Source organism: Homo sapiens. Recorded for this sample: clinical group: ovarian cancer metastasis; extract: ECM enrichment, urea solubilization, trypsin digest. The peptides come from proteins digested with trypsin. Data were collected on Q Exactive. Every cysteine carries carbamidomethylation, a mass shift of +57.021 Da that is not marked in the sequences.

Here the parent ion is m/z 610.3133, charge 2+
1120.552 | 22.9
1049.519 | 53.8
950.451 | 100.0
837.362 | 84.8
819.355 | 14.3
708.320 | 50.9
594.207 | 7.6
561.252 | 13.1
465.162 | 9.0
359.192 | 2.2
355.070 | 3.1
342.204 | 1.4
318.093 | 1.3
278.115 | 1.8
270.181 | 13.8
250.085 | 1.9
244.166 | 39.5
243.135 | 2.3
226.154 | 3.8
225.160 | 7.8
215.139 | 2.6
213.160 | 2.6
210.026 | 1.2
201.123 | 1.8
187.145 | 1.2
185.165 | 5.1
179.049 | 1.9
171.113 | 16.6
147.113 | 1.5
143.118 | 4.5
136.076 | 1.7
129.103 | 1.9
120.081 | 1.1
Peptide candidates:
#1 VAVIQ[+0.9840]FSDDPK (near certain, 99%)
Modified residues: deamidation on Q5 | Formula: C55H86N12O19 | Error: -1.0 ppm | Cleavages seen: 9 of 10 | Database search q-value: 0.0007 | Protein: Collagen alpha-3(VI) chain (COL6A3, P12111) | Protein positions: 1271-1281 | Species: Homo sapiens
Fragment annotation: {"immonium F": 120.081, "y1-H2O": 129.103, "a2": 143.118, "y1": 147.113, "b2": 171.113, "internal VI-CO": 185.165, "internal VI": 213.160, "internal IQ[+0.9840]-CO": 215.139, "y2-H2O": 226.154, "internal IQ[+0.9840]": 243.135, "y2": 244.166, "b3": 270.181, "internal SDD": 318.093, "internal VIQ[+0.9840]": 342.204, "y3": 359.192, "internal FSDD": 465.162, "y5": 561.252, "y6": 708.320, "y7-H2O": 819.355, "y7": 837.362, "y8": 950.451, "y9": 1049.519, "y10": 1120.552}